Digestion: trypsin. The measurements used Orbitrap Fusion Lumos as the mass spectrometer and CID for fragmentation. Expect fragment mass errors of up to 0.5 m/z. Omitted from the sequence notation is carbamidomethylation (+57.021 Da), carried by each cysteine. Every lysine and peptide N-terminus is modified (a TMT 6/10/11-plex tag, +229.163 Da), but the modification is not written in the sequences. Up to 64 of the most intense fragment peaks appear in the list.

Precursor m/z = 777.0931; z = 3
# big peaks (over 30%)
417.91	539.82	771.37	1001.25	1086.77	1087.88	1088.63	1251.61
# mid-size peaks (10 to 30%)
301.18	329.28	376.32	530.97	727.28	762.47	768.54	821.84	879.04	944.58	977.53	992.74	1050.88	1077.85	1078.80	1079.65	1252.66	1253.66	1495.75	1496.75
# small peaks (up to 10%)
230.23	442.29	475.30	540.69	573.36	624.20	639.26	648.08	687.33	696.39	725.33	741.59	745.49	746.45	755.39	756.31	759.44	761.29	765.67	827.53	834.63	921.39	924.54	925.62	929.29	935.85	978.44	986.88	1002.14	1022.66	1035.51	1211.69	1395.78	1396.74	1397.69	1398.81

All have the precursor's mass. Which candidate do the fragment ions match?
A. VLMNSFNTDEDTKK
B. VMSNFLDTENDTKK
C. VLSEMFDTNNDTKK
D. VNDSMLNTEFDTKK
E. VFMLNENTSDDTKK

A.

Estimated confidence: 99%
Matched peaks:
539.82: y(5)++
417.91: y(3)++
1001.25: y(13)++
771.37: precursor-H2O+++
1251.61: b(9)
1078.80: y(5)
1252.66: b(9) iso1
944.58: y(12)++
879.04: y(11)++
329.28: b(1)
376.32: y(1)
821.84: y(10)++
301.18: a(1)
977.53: b(13)++
1079.65: y(5) iso1
1495.75: b(11)
442.29: b(2)
834.63: y(3)
687.33: b(4)
475.30: y(4)++
648.08: y(7)++
756.31: b(5)-H2O
573.36: b(3)
921.39: b(6)
1035.51: b(7)